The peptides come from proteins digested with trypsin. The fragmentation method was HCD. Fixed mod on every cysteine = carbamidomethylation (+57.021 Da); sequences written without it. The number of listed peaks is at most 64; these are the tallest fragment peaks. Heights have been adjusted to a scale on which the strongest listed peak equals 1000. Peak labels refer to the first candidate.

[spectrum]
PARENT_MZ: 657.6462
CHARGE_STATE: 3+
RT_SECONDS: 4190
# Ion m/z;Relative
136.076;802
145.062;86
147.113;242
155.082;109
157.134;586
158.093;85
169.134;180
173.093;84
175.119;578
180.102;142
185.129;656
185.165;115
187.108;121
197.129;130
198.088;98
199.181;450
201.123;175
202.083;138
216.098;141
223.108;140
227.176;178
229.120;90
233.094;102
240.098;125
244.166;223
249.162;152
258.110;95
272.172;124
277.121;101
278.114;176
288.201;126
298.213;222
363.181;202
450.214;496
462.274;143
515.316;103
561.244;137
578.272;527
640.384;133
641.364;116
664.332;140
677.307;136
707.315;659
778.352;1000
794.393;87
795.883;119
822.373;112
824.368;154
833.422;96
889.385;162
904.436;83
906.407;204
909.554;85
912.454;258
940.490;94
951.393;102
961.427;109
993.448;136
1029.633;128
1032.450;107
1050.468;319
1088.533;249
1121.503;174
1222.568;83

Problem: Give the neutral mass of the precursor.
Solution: By the relation M = (m/z − 1.00728) × 3, M is 1969.917 Da.

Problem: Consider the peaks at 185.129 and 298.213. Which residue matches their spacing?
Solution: Measured gap 113.084 versus residue mass 113.084: a match to leucine or isoleucine (L/I).

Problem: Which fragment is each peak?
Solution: 778.352 is y7, 136.076 is Y immonium, 707.315 is y6, 185.129 is b2, 157.134 is a2, 175.119 is y1, 578.272 is y5, 450.214 is y4, 199.181 is int. LI-CO, 1050.468 is y10, 298.213 is b3, 906.407 is y8, 363.181 is y3, 227.176 is int. LI, 278.114 is int. YN, 1121.503 is y11, 889.385 is y8-NH3, 216.098 is int. SQ, 202.083 is int. NS, 993.448 is y9, 240.098 is int. EQ-H2O, 155.082 is int. TA-H2O, 1032.450 is y10-H2O, 198.088 is int. SQ-H2O, 258.110 is int. EQ, 145.062 is int. GS, 158.093 is y1-NH3, 173.093 is int. TA, 904.436 is b9-NH3

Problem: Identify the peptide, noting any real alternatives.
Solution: ALIYNSSTAGSQAEQSGMR
Assignment confidence: 0.99

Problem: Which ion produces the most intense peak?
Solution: The peak at m/z 778.352 is assigned to y7, which represents the last 7 residues (AEQSGMR), charge 1+.

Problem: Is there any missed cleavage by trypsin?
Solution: The peptide contains none.

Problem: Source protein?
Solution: Pleckstrin homology domain-containing family A member 7 (PLEKHA7, Q6IQ23), residues 240 to 258.